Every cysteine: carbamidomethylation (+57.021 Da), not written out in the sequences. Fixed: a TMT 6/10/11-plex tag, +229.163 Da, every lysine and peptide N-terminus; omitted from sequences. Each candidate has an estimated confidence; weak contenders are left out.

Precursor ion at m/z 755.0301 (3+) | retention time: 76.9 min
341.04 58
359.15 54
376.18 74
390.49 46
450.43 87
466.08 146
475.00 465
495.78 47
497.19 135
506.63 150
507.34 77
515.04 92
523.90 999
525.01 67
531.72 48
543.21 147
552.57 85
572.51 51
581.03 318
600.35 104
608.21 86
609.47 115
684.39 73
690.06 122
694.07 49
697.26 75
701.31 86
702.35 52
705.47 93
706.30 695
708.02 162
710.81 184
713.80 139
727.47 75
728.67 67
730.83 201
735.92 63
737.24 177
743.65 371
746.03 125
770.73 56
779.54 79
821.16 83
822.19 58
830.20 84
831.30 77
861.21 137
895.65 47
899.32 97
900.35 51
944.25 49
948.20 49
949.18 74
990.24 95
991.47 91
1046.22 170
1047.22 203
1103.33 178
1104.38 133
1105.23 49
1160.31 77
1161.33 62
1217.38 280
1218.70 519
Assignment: ELGATECINPQDYS(ph)K (prob. 98%)
Modified residues: phosphorylation on S14
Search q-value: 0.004
Source protein: Alcohol dehydrogenase 1 (Adh1, P00329)
Residues: 235-249
Fragment annotation:
- y_1, 376.18
- y_5²⁺ or y_6-H3PO4²⁺, 475.00
- b_7²⁺, 495.78
- y_6²⁺, 523.90
- y_7-H3PO4²⁺, 531.72
- y_2, 543.21
- b_8²⁺, 552.57
- y_7²⁺, 581.03
- b_4 or b_9-H2O²⁺, 600.35
- y_3-H3PO4, 608.21
- b_9²⁺, 609.47
- b_5, 701.31
- y_3, 706.30
- b_12²⁺, 779.54
- y_4, 821.16
- b_6, 830.20
- b_13²⁺, 861.21
- y_5, 949.18
- b_7, 990.24
- y_6, 1046.22
- b_8, 1103.33
- b_8 iso1, 1104.38
- y_7, 1160.31
- y_7 iso1, 1161.33
- b_9, 1217.38

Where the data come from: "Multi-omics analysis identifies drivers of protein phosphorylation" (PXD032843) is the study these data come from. The sample comes from Mus musculus. Sample conditions: strain: Collaborative Cross strains (mixed in multiplex); material: liver; treatment: fasted 6 hours; extract: Fe-NTA phosphopeptide enrichment; multiplexed samples: male and female mice of 58 Collaborative Cross strains plus pooled reference. Enzyme: trypsin. Fragmentation: CID. Fragments were measured at unit resolution, so match them within 0.5 m/z.